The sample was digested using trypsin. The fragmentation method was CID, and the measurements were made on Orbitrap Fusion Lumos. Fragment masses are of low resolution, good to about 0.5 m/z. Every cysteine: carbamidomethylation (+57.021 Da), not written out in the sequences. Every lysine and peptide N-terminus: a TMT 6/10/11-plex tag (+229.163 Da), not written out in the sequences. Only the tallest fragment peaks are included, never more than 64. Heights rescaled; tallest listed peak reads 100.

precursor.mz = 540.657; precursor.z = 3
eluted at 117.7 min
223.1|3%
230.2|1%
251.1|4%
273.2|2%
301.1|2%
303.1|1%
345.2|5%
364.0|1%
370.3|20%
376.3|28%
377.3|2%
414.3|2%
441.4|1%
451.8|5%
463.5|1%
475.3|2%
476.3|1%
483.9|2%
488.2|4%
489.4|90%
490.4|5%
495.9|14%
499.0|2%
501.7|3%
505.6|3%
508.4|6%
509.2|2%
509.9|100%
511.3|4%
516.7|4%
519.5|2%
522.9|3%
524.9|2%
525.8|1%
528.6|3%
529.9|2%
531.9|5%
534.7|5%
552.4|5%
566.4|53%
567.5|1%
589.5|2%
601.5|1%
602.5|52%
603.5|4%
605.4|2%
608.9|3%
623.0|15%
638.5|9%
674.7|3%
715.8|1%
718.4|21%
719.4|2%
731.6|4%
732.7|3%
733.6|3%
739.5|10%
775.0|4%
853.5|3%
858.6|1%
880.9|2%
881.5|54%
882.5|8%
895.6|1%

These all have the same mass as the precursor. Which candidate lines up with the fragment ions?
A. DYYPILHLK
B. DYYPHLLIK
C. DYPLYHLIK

Which one? C, DYPLYHLIK.

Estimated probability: 0.99
Assigned peaks:
- 509.9: b6++
- 489.4: y2
- 881.5: b5
- 566.4: b7++
- 602.5: y3
- 376.3: y1
- 718.4: b4
- 370.3: y4++
- 623.0: b8++
- 739.5: y4
- 638.5: y8++
- 882.5: b5 isotope
- 490.4: y2 isotope
- 451.8: y5++
- 345.2: b1
- 603.5: y3 isotope
- 719.4: b4 isotope
- 377.3: y1 isotope